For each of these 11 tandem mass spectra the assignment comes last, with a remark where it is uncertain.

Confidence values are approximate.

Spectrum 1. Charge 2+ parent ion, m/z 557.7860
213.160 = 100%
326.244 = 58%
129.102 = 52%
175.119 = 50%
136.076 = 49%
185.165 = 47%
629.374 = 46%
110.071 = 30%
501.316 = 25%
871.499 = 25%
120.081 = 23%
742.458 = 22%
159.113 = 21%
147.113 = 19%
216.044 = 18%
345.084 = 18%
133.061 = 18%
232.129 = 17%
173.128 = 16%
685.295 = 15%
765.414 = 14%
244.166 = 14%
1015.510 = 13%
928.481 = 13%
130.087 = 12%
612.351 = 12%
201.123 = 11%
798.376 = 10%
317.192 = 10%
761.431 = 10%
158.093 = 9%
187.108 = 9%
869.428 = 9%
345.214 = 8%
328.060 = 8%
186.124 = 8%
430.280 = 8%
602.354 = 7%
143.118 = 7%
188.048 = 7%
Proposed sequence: M(ox)NE(-h2o)IQAIAAR
How sure: 0.30
Neutral mass: 1113.557 Da
Annotation: 175.12: y1; 317.19: y3; 430.28: y4; 501.32: y5; 629.37: y6; 742.46: y7; 685.30: b6; 798.38: b7; 869.43: b8; 158.09: y1-NH3; 612.35: y6-NH3

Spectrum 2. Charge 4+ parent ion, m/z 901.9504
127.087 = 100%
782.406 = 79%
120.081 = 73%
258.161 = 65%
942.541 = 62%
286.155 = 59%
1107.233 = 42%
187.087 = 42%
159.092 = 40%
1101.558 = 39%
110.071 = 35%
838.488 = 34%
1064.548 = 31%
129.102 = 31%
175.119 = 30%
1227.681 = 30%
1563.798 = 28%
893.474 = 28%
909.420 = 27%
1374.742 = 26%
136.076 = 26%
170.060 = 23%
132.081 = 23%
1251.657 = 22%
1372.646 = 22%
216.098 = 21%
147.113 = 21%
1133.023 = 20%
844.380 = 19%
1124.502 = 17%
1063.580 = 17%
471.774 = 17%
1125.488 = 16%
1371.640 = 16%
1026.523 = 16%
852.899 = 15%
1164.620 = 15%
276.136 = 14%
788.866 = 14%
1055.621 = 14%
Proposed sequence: VWQDAC(cam)SPLPK(fo)TQANHGALQFGDIPTSHLLFK
How sure: 0.15
Other possibilities: VWQDAC(cam)S(fo)PLPKTQANHGALQFGDIPTSHLLFK 0.15
Neutral mass: 3603.772 Da
Annotation, taking the likeliest candidate: 147.11: y1; 942.54: y8; 471.77: y8^2; 1055.62: y9; 1227.68: y11; 1374.74: y12; 1107.23: y30^3; 286.16: b2; 129.10: y1-H2O; 258.16: a2; 276.14: internal QF; 110.07: imm(H); 120.08: imm(F); 159.09: imm(W)

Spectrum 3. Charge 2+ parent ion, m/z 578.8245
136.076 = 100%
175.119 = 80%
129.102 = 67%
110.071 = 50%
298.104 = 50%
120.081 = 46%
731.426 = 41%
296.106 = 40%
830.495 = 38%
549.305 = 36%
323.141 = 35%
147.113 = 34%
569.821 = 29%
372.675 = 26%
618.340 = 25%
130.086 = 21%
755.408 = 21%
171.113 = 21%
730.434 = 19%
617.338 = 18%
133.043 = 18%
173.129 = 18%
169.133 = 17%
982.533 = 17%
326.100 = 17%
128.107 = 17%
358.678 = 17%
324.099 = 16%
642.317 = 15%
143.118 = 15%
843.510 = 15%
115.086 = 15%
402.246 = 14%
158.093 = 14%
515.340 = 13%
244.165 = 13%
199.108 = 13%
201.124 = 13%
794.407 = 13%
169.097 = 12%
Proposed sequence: RES(fo)QLLLNR
How sure: 0.40
Other possibilities: (fo)-RESQLLLNR 0.25
Neutral mass: 1155.634 Da
Annotation, taking the likeliest candidate: 175.12: y1; 402.25: y3; 642.32: b5; 755.41: b6; 982.53: b8; 158.09: y1-NH3; 569.82: p-H2O^2

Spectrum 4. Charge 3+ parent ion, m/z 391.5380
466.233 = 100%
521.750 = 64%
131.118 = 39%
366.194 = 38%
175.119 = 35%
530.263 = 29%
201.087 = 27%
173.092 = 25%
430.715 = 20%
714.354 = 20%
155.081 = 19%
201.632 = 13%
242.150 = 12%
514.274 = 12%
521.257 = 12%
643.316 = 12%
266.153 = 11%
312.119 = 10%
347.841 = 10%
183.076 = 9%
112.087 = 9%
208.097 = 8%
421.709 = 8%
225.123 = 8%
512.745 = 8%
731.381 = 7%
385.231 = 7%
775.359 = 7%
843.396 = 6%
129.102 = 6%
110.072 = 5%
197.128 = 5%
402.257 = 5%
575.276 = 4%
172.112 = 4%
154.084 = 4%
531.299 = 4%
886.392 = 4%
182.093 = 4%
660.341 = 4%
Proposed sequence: DPVSIEERAR isolated at M+1
How sure: 0.35
Other possibilities: RLQAEAEEAR 0.15
Neutral mass: 1171.592 Da (M+1 peak)
Annotation, taking the likeliest candidate: 175.12: y1; 402.26: y3; 201.63: y3^2; 531.30: y4; 266.15: y4^2; 660.34: y5; 385.23: y3-NH3; 514.27: y4-NH3; 643.32: y5-NH3; 112.09: imm(R-NH3)

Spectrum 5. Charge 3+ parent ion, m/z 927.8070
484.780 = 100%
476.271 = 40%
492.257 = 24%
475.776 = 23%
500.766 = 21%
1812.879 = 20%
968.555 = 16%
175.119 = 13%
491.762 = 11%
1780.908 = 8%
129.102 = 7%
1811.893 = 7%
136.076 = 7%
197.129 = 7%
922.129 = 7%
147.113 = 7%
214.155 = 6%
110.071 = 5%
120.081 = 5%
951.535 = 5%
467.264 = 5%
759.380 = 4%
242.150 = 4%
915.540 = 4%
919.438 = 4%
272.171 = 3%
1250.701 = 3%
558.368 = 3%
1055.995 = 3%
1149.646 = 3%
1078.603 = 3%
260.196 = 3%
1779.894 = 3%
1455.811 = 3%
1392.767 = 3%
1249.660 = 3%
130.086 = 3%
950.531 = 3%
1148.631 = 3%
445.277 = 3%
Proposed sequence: NASGDELVRC(cam)AVDAATAYENILNAIK isolated at M+3
How sure: 0.60
Neutral mass: 2780.399 Da (M+3 peak)
Annotation: 147.11: y1; 260.20: y2; 445.28: y4; 1148.63: y10; 129.10: y1-H2O; 130.09: y1-NH3; 136.08: imm(Y)

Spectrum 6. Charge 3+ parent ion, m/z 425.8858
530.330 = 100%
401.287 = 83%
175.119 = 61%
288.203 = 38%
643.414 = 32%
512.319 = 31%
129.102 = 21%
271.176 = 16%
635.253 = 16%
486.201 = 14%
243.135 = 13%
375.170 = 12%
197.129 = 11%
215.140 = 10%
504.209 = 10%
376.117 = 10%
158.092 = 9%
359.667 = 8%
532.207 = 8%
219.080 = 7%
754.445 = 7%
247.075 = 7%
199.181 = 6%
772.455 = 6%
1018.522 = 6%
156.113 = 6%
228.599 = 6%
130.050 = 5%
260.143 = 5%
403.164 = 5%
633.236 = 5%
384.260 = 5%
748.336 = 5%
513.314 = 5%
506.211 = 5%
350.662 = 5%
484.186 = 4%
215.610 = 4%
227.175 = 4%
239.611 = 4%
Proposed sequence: MKD(-h2o)M(ox)ELELLR
How sure: 0.75
Other possibilities: M(ox)KD(-h2o)MELELLR 0.05
Neutral mass: 1274.636 Da
Annotation, taking the likeliest candidate: 175.12: y1; 288.20: y2; 401.29: y3; 530.33: y4; 643.41: y5; 772.46: y6; 260.14: b2; 633.24: b5; 158.09: y1-NH3; 271.18: y2-NH3; 384.26: y3-NH3; 512.32: y4-H2O; 754.45: y6-H2O; 199.18: internal LL-CO; 215.14: internal EL-CO; 227.18: internal LL; 243.14: internal EL

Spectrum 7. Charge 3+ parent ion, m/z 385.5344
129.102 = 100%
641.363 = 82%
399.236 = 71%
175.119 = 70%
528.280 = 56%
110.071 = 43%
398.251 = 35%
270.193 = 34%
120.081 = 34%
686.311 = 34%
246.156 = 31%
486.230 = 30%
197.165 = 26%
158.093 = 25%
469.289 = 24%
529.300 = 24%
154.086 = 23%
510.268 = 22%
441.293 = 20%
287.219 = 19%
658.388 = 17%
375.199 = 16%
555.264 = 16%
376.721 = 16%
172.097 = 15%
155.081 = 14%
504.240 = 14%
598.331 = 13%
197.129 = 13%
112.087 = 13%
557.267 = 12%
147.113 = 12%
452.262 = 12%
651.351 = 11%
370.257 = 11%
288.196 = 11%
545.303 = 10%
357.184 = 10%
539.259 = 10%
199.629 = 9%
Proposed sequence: no confident match
Neutral mass: 1153.581 Da

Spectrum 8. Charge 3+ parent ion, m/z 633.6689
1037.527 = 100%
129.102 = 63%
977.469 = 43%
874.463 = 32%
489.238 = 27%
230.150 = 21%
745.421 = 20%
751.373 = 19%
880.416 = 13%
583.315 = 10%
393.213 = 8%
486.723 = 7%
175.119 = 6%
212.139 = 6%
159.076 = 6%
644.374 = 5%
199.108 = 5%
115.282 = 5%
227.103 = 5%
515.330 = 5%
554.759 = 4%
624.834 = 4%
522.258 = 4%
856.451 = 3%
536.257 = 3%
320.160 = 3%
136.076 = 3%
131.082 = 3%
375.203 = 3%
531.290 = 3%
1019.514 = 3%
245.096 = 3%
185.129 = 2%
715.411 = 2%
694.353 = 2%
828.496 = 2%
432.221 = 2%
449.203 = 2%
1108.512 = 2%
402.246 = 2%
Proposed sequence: GGRH(cam)PSAHDVILEGAGLR
How sure: 0.20
Other possibilities: GGRHPSAH(cam)DVILEGAGLR 0.15
Neutral mass: 1897.985 Da
Annotation, taking the likeliest candidate: 175.12: y1; 715.41: y7; 828.50: y8; 486.72: b9^2; 536.26: b10^2

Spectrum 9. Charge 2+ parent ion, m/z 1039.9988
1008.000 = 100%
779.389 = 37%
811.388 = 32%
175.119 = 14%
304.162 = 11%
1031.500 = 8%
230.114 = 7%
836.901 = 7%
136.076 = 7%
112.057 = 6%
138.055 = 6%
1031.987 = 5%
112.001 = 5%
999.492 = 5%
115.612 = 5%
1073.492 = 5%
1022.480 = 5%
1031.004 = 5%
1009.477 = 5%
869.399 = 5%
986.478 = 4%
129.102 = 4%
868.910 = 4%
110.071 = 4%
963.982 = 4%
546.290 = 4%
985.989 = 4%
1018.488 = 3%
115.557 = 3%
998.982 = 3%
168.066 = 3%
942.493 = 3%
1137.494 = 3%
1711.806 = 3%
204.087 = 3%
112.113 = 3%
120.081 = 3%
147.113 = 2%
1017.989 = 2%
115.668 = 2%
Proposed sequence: TQIN(deam)SQLRPM(ox)MSELEER
How sure: 0.80
Neutral mass: 2077.983 Da
Annotation: 175.12: y1; 304.16: y2; 546.29: y4; 1137.49: y9; 811.39: y13^2; 868.91: y14^2; 230.11: b2; 942.49: b8; 1073.49: y9-CH4SO; 779.39: y13-CH4SO^2; 836.90: y14-CH4SO^2; 1008.00: p-CH4SO^2

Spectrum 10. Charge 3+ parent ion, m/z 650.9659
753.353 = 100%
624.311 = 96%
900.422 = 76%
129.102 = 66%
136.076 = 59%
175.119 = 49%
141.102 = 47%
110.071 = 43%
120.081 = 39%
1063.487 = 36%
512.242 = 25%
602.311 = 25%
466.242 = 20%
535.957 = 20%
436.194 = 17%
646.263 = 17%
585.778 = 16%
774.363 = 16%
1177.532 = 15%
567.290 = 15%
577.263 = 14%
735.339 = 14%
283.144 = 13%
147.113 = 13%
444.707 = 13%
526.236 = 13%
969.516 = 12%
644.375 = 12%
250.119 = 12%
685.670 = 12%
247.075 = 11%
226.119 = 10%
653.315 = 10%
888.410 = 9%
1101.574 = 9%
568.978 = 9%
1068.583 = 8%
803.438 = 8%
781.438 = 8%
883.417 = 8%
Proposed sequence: KE(cam)ESDKNYFEGTGYAR
How sure: 0.25
Other possibilities: KEE(cam)SDKNYFEGTGYAR 0.20; K(cam)EESDKNYFEGTGYAR 0.10; KEESDK(cam)NYFEGTGYAR 0.05
Neutral mass: 1949.876 Da
Annotation, taking the likeliest candidate: 175.12: y1; 466.24: y4; 567.29: y5; 624.31: y6; 753.35: y7; 900.42: y8; 1063.49: y9; 1177.53: y10; 653.32: y11^2; 646.26: b5; 774.36: b6; 888.41: b7; 444.71: b7^2; 526.24: b8^2; 735.34: y7-H2O; 436.19: b7-NH3^2; 120.08: imm(F); 136.08: imm(Y)

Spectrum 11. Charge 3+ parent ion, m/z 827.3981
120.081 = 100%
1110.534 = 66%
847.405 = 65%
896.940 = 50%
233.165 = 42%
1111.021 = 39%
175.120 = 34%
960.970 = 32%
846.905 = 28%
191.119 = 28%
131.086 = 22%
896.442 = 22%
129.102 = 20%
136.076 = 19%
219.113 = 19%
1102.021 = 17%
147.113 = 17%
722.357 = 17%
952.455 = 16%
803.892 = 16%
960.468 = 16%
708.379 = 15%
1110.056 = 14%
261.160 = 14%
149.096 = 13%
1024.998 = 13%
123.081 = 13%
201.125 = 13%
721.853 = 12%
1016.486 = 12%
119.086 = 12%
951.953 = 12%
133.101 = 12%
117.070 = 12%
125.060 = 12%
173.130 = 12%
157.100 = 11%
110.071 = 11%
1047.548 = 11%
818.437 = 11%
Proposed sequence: FLGNQQVSYGQ(deam)SLSFDYRVDR
How sure: 0.75
Neutral mass: 2479.172 Da
Annotation: 175.12: y1; 722.36: y12^2; 803.89: y13^2; 847.41: y14^2; 896.94: y15^2; 960.97: y16^2; 1025.00: y17^2; 1110.53: y19^2; 261.16: b2; 952.46: y16-NH3^2; 1016.49: y17-NH3^2; 1102.02: y19-NH3^2; 233.17: a2; 173.13: internal SL-CO; 201.13: internal SL; 120.08: imm(F); 136.08: imm(Y)

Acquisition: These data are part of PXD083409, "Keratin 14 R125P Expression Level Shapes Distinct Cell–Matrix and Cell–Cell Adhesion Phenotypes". Origin (species): Homo sapiens. Sample details: material: integrin adhesion complexes from keratinocytes; time: 72 h culture; extract: DTBP-crosslinked integrin adhesion complex isolation, in-gel trypsin digestion. The proteins had been digested by trypsin. Spectra from Q Exactive HF.